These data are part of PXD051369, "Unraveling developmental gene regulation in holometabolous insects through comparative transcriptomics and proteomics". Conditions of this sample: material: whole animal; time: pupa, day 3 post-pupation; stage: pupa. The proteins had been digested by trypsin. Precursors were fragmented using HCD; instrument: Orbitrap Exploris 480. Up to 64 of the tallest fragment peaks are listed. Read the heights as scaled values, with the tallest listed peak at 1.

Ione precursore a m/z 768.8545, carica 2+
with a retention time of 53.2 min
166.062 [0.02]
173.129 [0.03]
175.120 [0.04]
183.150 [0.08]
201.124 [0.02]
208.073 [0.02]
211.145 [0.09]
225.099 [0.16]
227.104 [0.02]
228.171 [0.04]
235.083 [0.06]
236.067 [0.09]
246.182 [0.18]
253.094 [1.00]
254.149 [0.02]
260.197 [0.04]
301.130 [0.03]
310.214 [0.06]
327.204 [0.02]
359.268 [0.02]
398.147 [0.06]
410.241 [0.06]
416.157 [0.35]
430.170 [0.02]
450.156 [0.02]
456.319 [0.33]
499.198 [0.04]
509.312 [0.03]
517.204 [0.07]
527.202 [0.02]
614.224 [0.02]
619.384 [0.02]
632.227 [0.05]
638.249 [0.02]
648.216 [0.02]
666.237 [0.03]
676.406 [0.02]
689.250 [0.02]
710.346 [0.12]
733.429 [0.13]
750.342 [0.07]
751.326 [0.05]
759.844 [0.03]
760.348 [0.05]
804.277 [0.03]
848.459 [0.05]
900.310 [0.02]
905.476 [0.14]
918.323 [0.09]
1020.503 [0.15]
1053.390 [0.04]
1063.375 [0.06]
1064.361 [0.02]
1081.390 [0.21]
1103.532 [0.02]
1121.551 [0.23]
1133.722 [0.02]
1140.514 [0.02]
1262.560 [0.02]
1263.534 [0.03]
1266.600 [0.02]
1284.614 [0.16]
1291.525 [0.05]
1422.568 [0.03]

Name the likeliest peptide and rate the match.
{"DHYTDGN[Deamidated]GGYPIVK": "99%"}

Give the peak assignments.
internal-PI-CO (183.15); internal-PI (211.15); a2+ (225.10); y2-H2O+ (228.17); b2-H2O+ (235.08); y2+ (246.18); b2+ (253.09); internal-HY (301.13); internal-PIV (310.21); y3+ (359.27); b3-H2O+ (398.15); b3+ (416.16); y4+ (456.32); b4-H2O+ (499.20); b4+ (517.20); b5-H2O+ (614.22); y5+ (619.38); b5+ (632.23); y6+ (676.41); b6+ (689.25); y7+ (733.43); precursor-H2O++ (759.84); precursor-NH3++ (760.35); b7+ (804.28); y8+ (848.46); b9-H2O+ (900.31); y9+ (905.48); b9+ (918.32); y10+ (1020.50); a10+ (1053.39); b10-H2O+ (1063.38); b10-NH3+ (1064.36); b10+ (1081.39); y11-H2O+ (1103.53); y11+ (1121.55); a12+ (1263.53); y12-H2O+ (1266.60); y12+ (1284.61); b12+ (1291.53)

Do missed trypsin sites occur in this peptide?
No.

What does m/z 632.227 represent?
Peak at m/z 632.227, assigned b5+: the first 5 residues (DHYTD), charge 1+.

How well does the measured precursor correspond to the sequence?
Error +3.4 ppm vs. calculated m/z 768.8519.